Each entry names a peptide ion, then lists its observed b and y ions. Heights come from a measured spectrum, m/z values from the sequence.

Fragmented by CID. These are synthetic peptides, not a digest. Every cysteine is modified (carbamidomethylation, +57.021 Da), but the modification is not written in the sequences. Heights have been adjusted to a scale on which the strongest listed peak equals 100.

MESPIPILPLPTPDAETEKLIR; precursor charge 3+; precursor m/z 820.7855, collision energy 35
348.122 | 2 = b3
558.259 | 9 = b5
586.320 | 2 = y10++
636.843 | 2 = y11++
685.370 | 6 = y12++
741.912 | 2 = y13++
768.396 | 4 = b7
790.438 | 29 = y14++
846.980 | 9 = y15++
881.480 | 4 = b8
903.522 | 2 = y16++
952.049 | 100 = y17++
959.552 | 1 = y8
1008.591 | 4 = y18++
1057.117 | 21 = y19++
1091.617 | 2 = b10
1100.633 | 14 = y20++
1188.670 | 2 = b11

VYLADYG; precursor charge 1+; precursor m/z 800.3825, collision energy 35
239.103 | 1 = y2
263.139 | 5 = b2
354.130 | 2 = y3
376.223 | 10 = b3
425.167 | 4 = y4
447.260 | 9 = b4
538.251 | 11 = y5
562.287 | 38 = b5
701.314 | 2 = y6
725.350 | 100 = b6

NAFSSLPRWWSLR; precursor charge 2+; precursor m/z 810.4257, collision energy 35
288.203 | 11 = y2
333.156 | 53 = b3
375.235 | 26 = y3
420.188 | 16 = b4
437.233 | 5 = b8++
500.777 | 42 = y7++
507.220 | 11 = b5
557.319 | 32 = y8++
561.314 | 47 = y4
600.835 | 16 = y9++
620.304 | 11 = b6
644.352 | 32 = y10++
666.828 | 21 = b11++
717.886 | 42 = y11++
723.370 | 11 = b12++
747.394 | 100 = y5
753.404 | 47 = y12++
873.458 | 47 = b8
1000.548 | 42 = y7
1059.537 | 21 = b9
1113.632 | 11 = y8
1200.664 | 11 = y9
1245.616 | 42 = b10
1287.696 | 11 = y10
1332.648 | 32 = b11
1445.732 | 95 = b12

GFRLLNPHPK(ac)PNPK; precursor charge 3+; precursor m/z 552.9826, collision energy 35
244.166 | 11 = y2
351.208 | 1 = b6++
361.713 | 40 = y6++
399.735 | 11 = b7++
430.243 | 3 = y7++
455.261 | 22 = y4
468.264 | 23 = b8++
474.282 | 2 = b4
478.769 | 25 = y8++
516.791 | 1 = b9++
535.791 | 5 = y9++
587.366 | 8 = b5
592.333 | 3 = y10++
601.843 | 30 = b10++
625.367 | 2 = y5
648.875 | 6 = y11++
650.370 | 2 = b11++
701.409 | 34 = b6
707.391 | 86 = b12++
722.420 | 100 = y6
755.917 | 2 = b13++
798.462 | 4 = b7
859.478 | 2 = y7
935.521 | 25 = b8

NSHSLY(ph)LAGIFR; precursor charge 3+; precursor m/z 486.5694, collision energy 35
175.119 | 3 = y1
202.082 | 1 = b2
218.139 | 2 = y3++
246.650 | 8 = y4++
282.169 | 100 = y5++
322.187 | 10 = y2
339.141 | 6 = b3
391.647 | 6 = b6++
435.271 | 11 = y3
448.189 | 24 = b7++
460.225 | 7 = y7++
492.293 | 60 = y4
512.218 | 13 = b9++
539.257 | 1 = b5
563.330 | 16 = y5
568.760 | 7 = b10++
642.295 | 1 = b11++
672.329 | 2 = y11++
676.414 | 3 = y6
782.287 | 10 = b6
895.371 | 9 = b7
1023.430 | 1 = b9

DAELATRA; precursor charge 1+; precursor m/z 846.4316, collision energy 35
316.114 | 3 = b3
347.204 | 1 = y3
418.241 | 1 = y4
429.198 | 3 = b4
500.235 | 5 = b5
531.325 | 32 = y5
601.283 | 2 = b6
660.367 | 7 = y6
731.405 | 100 = y7
757.384 | 21 = b7

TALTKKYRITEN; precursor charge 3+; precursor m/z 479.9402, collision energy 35
173.092 | 14 = b2
262.103 | 3 = y2
286.176 | 3 = b3
363.151 | 3 = y3
387.224 | 3 = b4
398.203 | 1 = y6++
403.742 | 1 = b7++
462.251 | 21 = y7++
515.319 | 4 = b5
526.298 | 10 = y8++
538.335 | 8 = b9++
576.822 | 59 = y9++
588.859 | 8 = b10++
632.336 | 5 = y5
633.364 | 100 = y10++
643.414 | 3 = b6
653.380 | 81 = b11++
668.883 | 32 = y11++
795.400 | 5 = y6
923.495 | 3 = y7

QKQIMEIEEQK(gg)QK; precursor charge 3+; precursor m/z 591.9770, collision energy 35
257.161 | 9 = b2
259.158 | 7 = y3++
275.171 | 16 = y2
315.176 | 5 = b5++
323.188 | 9 = y4++
379.697 | 5 = b6++
385.219 | 3 = b3
387.709 | 21 = y5++
436.239 | 16 = b7++
452.230 | 31 = y6++
498.303 | 8 = b4
500.760 | 10 = b8++
508.772 | 100 = y7++
517.309 | 69 = y3
565.282 | 25 = b9++
573.293 | 91 = y8++
629.344 | 19 = b5
638.814 | 48 = y9++
645.368 | 54 = y4
695.356 | 21 = y10++
750.380 | 34 = b11++
758.387 | 15 = b6
759.385 | 62 = y11++
774.410 | 83 = y5
814.409 | 36 = b12++
823.433 | 5 = y12++
871.471 | 12 = b7
903.453 | 59 = y6
1000.513 | 8 = b8
1016.537 | 7 = y7
1129.556 | 2 = b9
1145.580 | 4 = y8

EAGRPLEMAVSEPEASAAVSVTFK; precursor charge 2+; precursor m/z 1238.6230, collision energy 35
395.229 | 9 = y3
414.210 | 4 = b4
494.297 | 5 = y4
581.329 | 25 = y5
624.346 | 5 = b6
635.808 | 1 = b12++
680.398 | 12 = y6
684.335 | 2 = b13++
751.435 | 11 = y7
753.389 | 16 = b7
784.375 | 2 = b15++
796.912 | 2 = y16++
822.472 | 8 = y8
827.891 | 2 = b16++
863.409 | 5 = b17++
884.429 | 8 = b8
898.928 | 9 = b18++
909.504 | 11 = y9
926.953 | 1 = y18++
948.462 | 4 = b19++
955.467 | 12 = b9
980.541 | 20 = y10
983.496 | 7 = y19++
991.978 | 5 = b20++
1054.535 | 37 = b10
1092.036 | 6 = b22++
1109.584 | 5 = y11
1138.583 | 19 = y22++
1141.567 | 18 = b11
1165.570 | 3 = b23++
1174.102 | 40 = y23++
1206.636 | 90 = y12
1270.610 | 100 = b12
1335.679 | 7 = y13
1367.662 | 2 = b13
1422.711 | 25 = y14
1496.705 | 22 = b14
1521.780 | 7 = y15
1567.742 | 12 = b15
1592.817 | 7 = y16
1654.774 | 9 = b16
1723.857 | 14 = y17
1725.811 | 15 = b17
1796.848 | 18 = b18
1852.900 | 2 = y18
1895.917 | 46 = b19
1965.984 | 3 = y19
1982.949 | 7 = b20

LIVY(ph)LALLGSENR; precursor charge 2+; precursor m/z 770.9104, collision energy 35
289.162 | 2 = y2
326.244 | 1 = b3
418.204 | 4 = y3
505.237 | 14 = y4
562.258 | 100 = y5
569.273 | 6 = b4
608.292 | 1 = y10++
657.826 | 15 = y11++
675.342 | 48 = y6
682.358 | 9 = b5
714.368 | 4 = y12++
753.395 | 55 = b6
788.426 | 24 = y7
859.463 | 11 = y8
866.479 | 41 = b7
972.547 | 7 = y9
979.563 | 81 = b8
1036.584 | 11 = b9
1123.616 | 3 = b10
1215.577 | 3 = y10
1252.659 | 2 = b11
1314.645 | 3 = y11
1366.702 | 2 = b12